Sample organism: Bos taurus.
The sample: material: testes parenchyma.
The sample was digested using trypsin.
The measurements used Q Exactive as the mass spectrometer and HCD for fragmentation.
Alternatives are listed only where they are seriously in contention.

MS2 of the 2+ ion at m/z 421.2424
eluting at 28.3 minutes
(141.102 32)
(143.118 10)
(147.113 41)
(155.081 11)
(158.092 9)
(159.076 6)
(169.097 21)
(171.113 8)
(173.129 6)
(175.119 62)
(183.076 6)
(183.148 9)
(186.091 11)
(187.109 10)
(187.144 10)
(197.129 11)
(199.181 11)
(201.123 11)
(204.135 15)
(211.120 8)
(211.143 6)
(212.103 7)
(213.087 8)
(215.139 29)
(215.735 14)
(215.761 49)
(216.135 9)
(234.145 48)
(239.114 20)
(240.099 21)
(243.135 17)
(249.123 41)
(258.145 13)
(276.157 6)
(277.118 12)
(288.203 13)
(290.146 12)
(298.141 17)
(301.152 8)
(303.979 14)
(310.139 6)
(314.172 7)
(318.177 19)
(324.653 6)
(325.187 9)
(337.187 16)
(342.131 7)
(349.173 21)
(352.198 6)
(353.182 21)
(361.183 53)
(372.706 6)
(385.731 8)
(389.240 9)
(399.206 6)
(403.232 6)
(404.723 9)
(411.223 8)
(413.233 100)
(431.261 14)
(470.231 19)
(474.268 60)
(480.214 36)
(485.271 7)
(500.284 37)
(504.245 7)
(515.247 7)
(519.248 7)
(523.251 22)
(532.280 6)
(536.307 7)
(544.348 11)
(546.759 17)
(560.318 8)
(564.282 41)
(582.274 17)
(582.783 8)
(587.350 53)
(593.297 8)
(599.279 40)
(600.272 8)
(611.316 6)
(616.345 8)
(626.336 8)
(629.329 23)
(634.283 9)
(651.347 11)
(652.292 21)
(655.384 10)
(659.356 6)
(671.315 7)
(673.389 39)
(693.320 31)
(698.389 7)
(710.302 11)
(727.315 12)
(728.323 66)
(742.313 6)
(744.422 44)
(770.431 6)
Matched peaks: 744.422 is y7, 147.113 is y1, 673.389 is y6, 141.102 is a2, 169.097 is b2, 318.177 is y3, 298.141 is b3, 204.135 is y2, 431.261 is y4, 544.348 is y5, 655.384 is y6-H2O, 187.109 is y2-NH3, 216.135 is y4^2, 301.152 is y3-NH3, 411.223 is b4
Putative IDs:
* PAEILNGK (prob. 99%)
PTMs: none; Calculated mass: 840.4705 Da; Precursor error: -0.3 ppm; Matched intensity: 17%; Backbone bonds with an ion: 7 of 7; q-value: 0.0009; Taxon: Bos taurus; Observed mass: 840.470 Da; Peptide ends: one end was not made by the enzyme; Stretches of unproven order: none